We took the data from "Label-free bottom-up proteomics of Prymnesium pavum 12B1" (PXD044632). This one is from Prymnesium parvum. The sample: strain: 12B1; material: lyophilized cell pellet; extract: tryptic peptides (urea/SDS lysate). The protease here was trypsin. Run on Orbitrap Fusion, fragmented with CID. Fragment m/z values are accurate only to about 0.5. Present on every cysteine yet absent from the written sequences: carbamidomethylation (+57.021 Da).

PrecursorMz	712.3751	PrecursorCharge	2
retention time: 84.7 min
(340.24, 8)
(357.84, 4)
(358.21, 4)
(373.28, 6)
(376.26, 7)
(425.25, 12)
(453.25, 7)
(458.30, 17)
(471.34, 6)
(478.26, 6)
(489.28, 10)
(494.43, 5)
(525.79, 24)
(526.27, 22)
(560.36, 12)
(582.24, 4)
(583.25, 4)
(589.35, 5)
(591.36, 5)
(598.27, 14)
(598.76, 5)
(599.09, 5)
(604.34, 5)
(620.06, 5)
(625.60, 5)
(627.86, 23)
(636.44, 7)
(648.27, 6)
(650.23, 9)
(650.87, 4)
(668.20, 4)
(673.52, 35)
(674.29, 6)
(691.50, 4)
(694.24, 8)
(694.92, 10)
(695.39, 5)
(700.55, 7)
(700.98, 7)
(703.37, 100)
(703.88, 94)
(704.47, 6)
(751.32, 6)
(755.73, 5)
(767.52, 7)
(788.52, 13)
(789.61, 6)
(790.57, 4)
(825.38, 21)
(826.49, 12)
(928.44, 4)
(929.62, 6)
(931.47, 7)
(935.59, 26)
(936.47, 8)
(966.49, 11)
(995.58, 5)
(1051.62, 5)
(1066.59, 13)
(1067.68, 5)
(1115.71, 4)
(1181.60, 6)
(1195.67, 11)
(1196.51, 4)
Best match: EVEMFDLALTKK
How sure: confident, 99%
Elemental formula: C64H106N14O20S
Bonds covered: 7 of 11
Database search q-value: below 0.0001
Protein match: Uncharacterized protein (AB1Y20_013387, A0AB34IGJ4)
Location: 182-193
Measured neutral mass: 1422.736 Da
Marked peaks: 340.24 = b3-H2O+, 358.21 = b3+, 376.26 = y3+, 489.28 = b4+ or y4+, 560.36 = y5+, 598.27 = y10++, 636.44 = b5+, 673.52 = y6+, 703.37 = precursor-H2O++, 751.32 = b6+, 788.52 = y7+, 789.61 = y7+ 13C, 935.59 = y8+, 936.47 = y8+ 13C, 1066.59 = y9+, 1067.68 = y9+ 13C, 1195.67 = y10+, 1196.51 = y10+ 13C